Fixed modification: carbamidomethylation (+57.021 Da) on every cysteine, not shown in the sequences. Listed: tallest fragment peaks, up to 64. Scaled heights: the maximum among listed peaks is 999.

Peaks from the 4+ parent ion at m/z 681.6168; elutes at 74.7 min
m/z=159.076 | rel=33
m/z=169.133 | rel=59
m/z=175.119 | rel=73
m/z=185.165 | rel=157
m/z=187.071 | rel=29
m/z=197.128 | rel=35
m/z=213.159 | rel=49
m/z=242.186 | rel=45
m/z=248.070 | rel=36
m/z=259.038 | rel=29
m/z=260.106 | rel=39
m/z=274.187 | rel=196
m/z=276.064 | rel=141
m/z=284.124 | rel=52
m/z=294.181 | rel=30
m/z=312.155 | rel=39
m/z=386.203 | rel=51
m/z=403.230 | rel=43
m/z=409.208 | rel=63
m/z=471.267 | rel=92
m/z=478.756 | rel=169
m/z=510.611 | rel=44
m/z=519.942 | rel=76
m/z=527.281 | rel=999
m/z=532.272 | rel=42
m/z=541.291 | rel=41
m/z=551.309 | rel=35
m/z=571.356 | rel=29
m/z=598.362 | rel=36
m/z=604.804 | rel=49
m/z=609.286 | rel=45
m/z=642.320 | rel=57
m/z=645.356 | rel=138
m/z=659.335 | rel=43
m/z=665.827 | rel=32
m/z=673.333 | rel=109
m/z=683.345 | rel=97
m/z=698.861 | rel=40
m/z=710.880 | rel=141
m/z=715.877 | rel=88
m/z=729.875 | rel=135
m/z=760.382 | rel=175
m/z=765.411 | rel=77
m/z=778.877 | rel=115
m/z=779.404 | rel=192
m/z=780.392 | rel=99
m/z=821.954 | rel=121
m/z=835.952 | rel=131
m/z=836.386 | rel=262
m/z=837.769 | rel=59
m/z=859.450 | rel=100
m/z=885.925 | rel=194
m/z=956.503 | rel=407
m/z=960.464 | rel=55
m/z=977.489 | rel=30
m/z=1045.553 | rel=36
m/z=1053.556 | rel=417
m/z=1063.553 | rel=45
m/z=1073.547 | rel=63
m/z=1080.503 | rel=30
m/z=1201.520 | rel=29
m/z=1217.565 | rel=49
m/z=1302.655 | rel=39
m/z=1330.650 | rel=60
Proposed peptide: VLKGEAPNTERPGAHLPPVDLEEVR
P(correct): 0.99
Also possible: n/a
Modified residues: none
Molecular formula: C119H195N35O38
Calculated monoisotopic mass: 2722.4402 Da
Matched intensity: 61%
Protein's organism: Ruegeria pomeroyi
Order taken from the database: V1-L2, K3-A6, P7-A14
Identified fragments:
mz,ion
159.076,int GE-CO
169.133,int PV-CO
175.119,y1+
185.165,a2+
187.071,int GE
197.128,int PV
213.159,b2+
242.186,int LK
274.187,y2+
294.181,int PPV
312.155,int PVD
386.203,y3-NH3+
403.230,y3+
409.208,int PPVD
478.756,y8++
519.942,b15+++
527.281,y9++
532.272,y4+
645.356,y5+
710.880,b14++
760.382,y6+
779.404,b15++
835.952,b16++
837.769,y23+++
859.450,y7+
956.503,y8+
1053.556,y9+
1063.553,y19++

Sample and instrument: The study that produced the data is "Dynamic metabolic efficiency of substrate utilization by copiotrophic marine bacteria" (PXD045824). Organisms in this study: Alteromonas macleodii and Ruegeria pomeroyi DSS-3. Sample conditions: strain: DSS-3; material: cells; medium: glucose + acetate. Protease used: trypsin. Instrument: Orbitrap Fusion.